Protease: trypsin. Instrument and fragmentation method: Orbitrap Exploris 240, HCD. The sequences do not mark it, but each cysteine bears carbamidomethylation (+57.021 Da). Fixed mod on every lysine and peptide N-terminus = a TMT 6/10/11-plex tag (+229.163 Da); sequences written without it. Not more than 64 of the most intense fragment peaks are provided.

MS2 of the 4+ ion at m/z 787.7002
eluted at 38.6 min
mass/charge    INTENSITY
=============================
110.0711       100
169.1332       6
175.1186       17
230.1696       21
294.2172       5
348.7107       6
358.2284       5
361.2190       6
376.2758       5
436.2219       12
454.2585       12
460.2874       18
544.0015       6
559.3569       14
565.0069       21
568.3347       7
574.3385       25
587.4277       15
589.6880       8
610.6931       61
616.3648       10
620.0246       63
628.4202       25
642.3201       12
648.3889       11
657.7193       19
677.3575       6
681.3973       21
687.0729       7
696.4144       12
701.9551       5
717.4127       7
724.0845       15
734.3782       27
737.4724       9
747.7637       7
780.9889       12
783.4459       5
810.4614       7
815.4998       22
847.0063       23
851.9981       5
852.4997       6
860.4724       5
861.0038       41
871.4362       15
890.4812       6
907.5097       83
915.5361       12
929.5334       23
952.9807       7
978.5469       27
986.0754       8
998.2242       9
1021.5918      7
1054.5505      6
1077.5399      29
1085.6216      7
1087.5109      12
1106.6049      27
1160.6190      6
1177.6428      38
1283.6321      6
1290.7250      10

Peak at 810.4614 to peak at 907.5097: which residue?
The gap amounts to 97.0483; the matching residue is proline (P) at residue mass 97.0528.

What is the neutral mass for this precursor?
3146.772 Da, where the mass equals 4 times (m/z − 1.00728).

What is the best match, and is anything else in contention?
KPVKDFASCHLAQAPNHVVVSR
Conf.: 0.99
Competing matches: none in contention

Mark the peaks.
110.0711 immonium H
907.5097 y8
620.0246 b10³⁺
861.0038 b9²⁺
1177.6428 y11
978.5469 y9
1106.6049 y10
574.3385 b9³⁺
628.4202 b5²⁺
929.5334 b10²⁺
230.1696 intact tag
681.3973 b12³⁺
657.7193 b11³⁺
460.2874 y4
175.1186 y1
587.4277 b1
724.0845 b13³⁺
559.3569 y5
696.4144 y6
780.9889 b8²⁺
454.2585 y8²⁺
1290.7250 y12
737.4724 b7²⁺
986.0754 b11²⁺
1021.5918 b12²⁺
1085.6216 b13²⁺
810.4614 y7
747.7637 b14³⁺
890.4812 y8-NH3
852.4997 b9-H2O²⁺ isotope
348.7107 y6²⁺
1160.6190 y11-NH3
361.2190 y3
294.2172 b1²⁺
701.9551 b6²⁺
783.4459 precursor-NH3⁴⁺
851.9981 b9-H2O²⁺

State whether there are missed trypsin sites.
1 (after K4).

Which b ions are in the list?
b1, b5, b6, b7, b8, b9, b10, b11, b12, b13 and b14.